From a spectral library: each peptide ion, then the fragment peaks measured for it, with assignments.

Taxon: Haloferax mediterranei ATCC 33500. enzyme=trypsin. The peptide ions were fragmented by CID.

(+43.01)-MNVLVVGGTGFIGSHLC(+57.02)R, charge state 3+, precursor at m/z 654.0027
pk 72.080 999 (imm(V))
pk 86.096 257 (imm(L/I))
pk 87.055 210 (imm(N))
pk 102.053 125
pk 104.049 183
pk 110.069 90 (imm(H))
pk 120.081 138 (imm(F))
pk 130.043 102
pk 147.058 177 (a1)
pk 159.088 93
pk 171.152 91
pk 173.127 122
pk 175.052 398 (b1)
pk 185.162 92
pk 187.128 92
pk 199.146 103
pk 213.155 87
pk 214.119 99 (internal-NV)
pk 245.069 100
pk 246.086 212
pk 248.084 102
pk 289.096 768 (b2)
pk 314.174 193
pk 335.163 106
pk 343.146 145
pk 360.168 213 (a3)
pk 388.163 630 (b3)
pk 403.227 87
pk 487.909 147
pk 501.250 383 (b4)
pk 504.674 110
pk 516.316 179
pk 600.319 181 (b5)
pk 602.781 118
pk 606.297 117
pk 620.006 103
pk 624.288 135
pk 624.487 152
pk 631.306 445 (y12++)
pk 631.815 281
pk 648.549 140
pk 648.992 90
pk 671.840 125 (y13-H2O++)
pk 680.842 412 (y13++)
pk 681.346 415 (y13++ iso1)
pk 681.836 173
pk 688.828 96
pk 714.451 123
pk 729.340 229 (y6)
pk 730.372 462 (y14++)
pk 730.883 218
pk 786.916 560 (y15++)
pk 829.470 166
pk 830.497 115
pk 836.448 182 (y16++)
pk 842.432 211 (y7)
pk 843.871 98
pk 867.914 144
pk 888.904 93
pk 989.486 95 (y8)
pk 1030.394 88
pk 1046.525 87 (y9)
pk 1261.619 113 (y12)
pk 1459.697 94
Confidence in the match: highly likely

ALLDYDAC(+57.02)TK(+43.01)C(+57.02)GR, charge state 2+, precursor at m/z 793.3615
pk 86.095 686 (imm(L/I))
pk 124.020 370
pk 140.067 398
pk 157.131 467 (a2)
pk 185.126 999 (b2)
pk 199.182 359
pk 226.947 208
pk 230.120 293
pk 232.137 537 (y2)
pk 303.171 358
pk 312.188 230
pk 329.170 254
pk 347.098 288 (internal-DAC(+57.02))
pk 350.134 435 (internal-YDA)
pk 356.189 201
pk 370.246 199
pk 374.506 255
pk 392.169 984 (y3)
pk 394.121 199 (internal-DYD)
pk 395.224 248 (b4-H2O)
pk 413.241 585 (b4)
pk 416.154 283
pk 483.210 214
pk 507.202 324
pk 515.782 197
pk 531.264 223
pk 538.204 217
pk 548.297 206
pk 563.269 498 (y4)
pk 576.300 368 (b5)
pk 587.240 343 (y9++)
pk 623.250 295
pk 645.758 214
pk 649.263 214
pk 652.274 198
pk 664.323 279 (y5)
pk 680.287 307
pk 689.372 263
pk 693.257 387
pk 701.281 339
pk 702.298 270
pk 757.841 202 (y12++)
pk 762.830 195
pk 770.805 326
pk 771.858 792
pk 774.772 261
pk 775.836 295
pk 784.342 256 (parent-H2O++)
pk 785.339 340
pk 807.319 225 (y6-NH3)
pk 823.372 273
pk 824.349 652 (y6)
pk 825.363 218
pk 878.357 207 (y7-NH3)
pk 880.346 234
pk 895.382 415 (y7)
pk 940.389 258
pk 1010.410 822 (y8)
pk 1011.400 205
pk 1173.471 278 (y9)
pk 1194.545 276 (b10)
pk 1288.503 334 (y10)
pk 1401.592 230 (y11)
pk 1402.600 269 (y11 iso1)
Confidence in the match: highly likely

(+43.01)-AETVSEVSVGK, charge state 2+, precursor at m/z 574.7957
pk 70.065 273
pk 84.080 664 (imm(K-NH3))
pk 86.095 464
pk 87.054 440 (a1)
pk 110.071 404
pk 115.049 685 (b1)
pk 122.080 110
pk 129.102 487 (y1-H2O)
pk 130.086 194 (y1-NH3)
pk 147.113 183 (y1)
pk 157.129 220
pk 178.049 166
pk 185.089 112
pk 187.148 276
pk 204.133 450 (y2)
pk 215.137 134
pk 216.000 141
pk 216.100 118 (a2)
pk 217.083 158
pk 227.071 120
pk 231.111 109
pk 244.092 272 (b2)
pk 272.166 137
pk 284.121 123
pk 295.997 109
pk 298.139 172
pk 327.130 833 (b3-H2O)
pk 345.139 191 (b3)
pk 354.136 112
pk 373.655 112
pk 377.243 132
pk 390.229 143 (y4)
pk 426.196 226 (b4-H2O)
pk 430.668 130
pk 433.201 132
pk 443.232 139
pk 444.235 229
pk 446.228 163
pk 448.176 155
pk 457.201 162
pk 457.701 193
pk 497.941 170
pk 499.935 164
pk 503.284 126
pk 506.280 164
pk 535.196 202
pk 552.181 111
pk 553.282 121
pk 565.785 126 (parent-H2O++)
pk 566.284 226 (parent-NH3++)
pk 568.322 424
pk 618.349 109 (y6)
pk 661.369 185
pk 705.378 999 (y7)
pk 710.900 152
pk 741.856 142
pk 746.421 137
pk 773.427 110
pk 774.977 152
pk 791.368 121
pk 804.450 187 (y8)
pk 836.358 126
pk 850.309 118
pk 905.487 307 (y9)
Confidence in the match: highly likely

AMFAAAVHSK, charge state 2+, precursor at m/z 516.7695
pk 69.069 84
pk 72.079 194 (imm(V))
pk 86.095 224
pk 110.069 291 (imm(H))
pk 116.071 70
pk 120.079 611 (imm(F))
pk 127.085 514
pk 129.098 96
pk 148.083 109
pk 156.075 70
pk 158.089 89
pk 175.090 999 (a2)
pk 185.164 166
pk 186.168 196
pk 201.121 98
pk 203.083 702 (b2)
pk 213.158 133
pk 214.161 151
pk 219.114 212
pk 225.093 129
pk 234.142 152 (y2)
pk 251.127 73
pk 257.633 87
pk 272.103 79
pk 279.111 80
pk 282.145 70
pk 290.144 111
pk 305.129 110
pk 307.172 82
pk 313.188 77
pk 350.150 234 (b3)
pk 359.173 113
pk 361.180 113
pk 371.202 212 (y3)
pk 396.649 69
pk 415.726 563 (y8++)
pk 421.183 116 (b4)
pk 451.690 76
pk 460.283 103
pk 466.110 77
pk 470.277 171 (y4)
pk 479.230 110
pk 484.243 74
pk 484.978 86
pk 490.672 91
pk 492.076 90
pk 493.705 91
pk 499.251 121
pk 500.238 77
pk 507.287 115
pk 507.762 234 (parent-H2O++)
pk 512.392 128
pk 541.307 190 (y5)
pk 555.761 88
pk 563.273 85 (b6)
pk 612.340 452 (y6)
pk 633.363 76
pk 635.292 139
pk 683.384 437 (y7)
pk 724.849 77
pk 818.444 143
pk 819.443 274
pk 830.448 584 (y8)
pk 932.525 69
Confidence in the match: almost certain